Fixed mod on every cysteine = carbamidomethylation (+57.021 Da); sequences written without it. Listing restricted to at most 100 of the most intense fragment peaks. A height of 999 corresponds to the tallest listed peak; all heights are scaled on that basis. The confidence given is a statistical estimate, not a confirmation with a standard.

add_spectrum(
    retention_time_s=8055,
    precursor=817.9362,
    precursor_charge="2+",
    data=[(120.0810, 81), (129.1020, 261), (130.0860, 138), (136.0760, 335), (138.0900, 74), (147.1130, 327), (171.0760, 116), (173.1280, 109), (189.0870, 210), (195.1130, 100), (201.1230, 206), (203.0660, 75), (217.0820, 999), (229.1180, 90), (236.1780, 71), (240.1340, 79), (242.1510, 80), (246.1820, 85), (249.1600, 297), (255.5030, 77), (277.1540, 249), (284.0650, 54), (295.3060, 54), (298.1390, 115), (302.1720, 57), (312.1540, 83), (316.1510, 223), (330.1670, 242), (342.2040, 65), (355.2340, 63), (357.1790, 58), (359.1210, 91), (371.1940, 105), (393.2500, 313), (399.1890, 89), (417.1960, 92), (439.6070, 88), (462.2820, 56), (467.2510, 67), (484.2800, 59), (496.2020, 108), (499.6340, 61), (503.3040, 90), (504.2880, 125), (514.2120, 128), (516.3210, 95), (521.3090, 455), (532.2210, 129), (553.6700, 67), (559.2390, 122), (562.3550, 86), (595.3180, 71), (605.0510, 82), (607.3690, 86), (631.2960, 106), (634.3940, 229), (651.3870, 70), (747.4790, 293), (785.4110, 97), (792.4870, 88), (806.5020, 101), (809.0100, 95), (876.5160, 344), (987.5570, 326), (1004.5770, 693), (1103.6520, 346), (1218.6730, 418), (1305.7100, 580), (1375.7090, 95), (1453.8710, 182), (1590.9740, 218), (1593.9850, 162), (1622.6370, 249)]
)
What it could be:
#1 TDLSDVQELLQFVK [0.99]
Modifications: none
Calculated monoisotopic mass: 1633.8563 Da
Precursor error: +0.9 ppm
Bonds covered: 12 of 13
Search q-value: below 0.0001
Observed mass: 1633.858 Da
Order not shown by the fragments: T1-D2
Assigned peaks:
120.08 → immonium F
129.10 → y1-18
130.09 → y1-17
147.11 → y1
173.13 → int LS-28
189.09 → a2
201.12 → int LS
203.07 → int SD
217.08 → b2
229.12 → int DL
242.15 → int LQ
246.18 → y2
298.14 → int DLS-18
302.17 → a3
312.15 → b3-18
316.15 → int DLS
330.17 → b3
355.23 → int LLQ
357.18 → int VQE
371.19 → int QEL
393.25 → y3
399.19 → b4-18
417.20 → b4
484.28 → int QELL
504.29 → y4-17
514.21 → b5-18
521.31 → y4
532.22 → b5
631.30 → b6
634.39 → y5
747.48 → y6
876.52 → y7
987.56 → y8-17
1004.58 → y8
1103.65 → y9
1218.67 → y10
1305.71 → y11

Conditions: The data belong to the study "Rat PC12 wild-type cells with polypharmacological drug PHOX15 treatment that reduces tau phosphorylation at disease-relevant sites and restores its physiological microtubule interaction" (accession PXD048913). The sample was taken from Rattus norvegicus. Cleaved with trypsin. Acquisition was done on Q Exactive.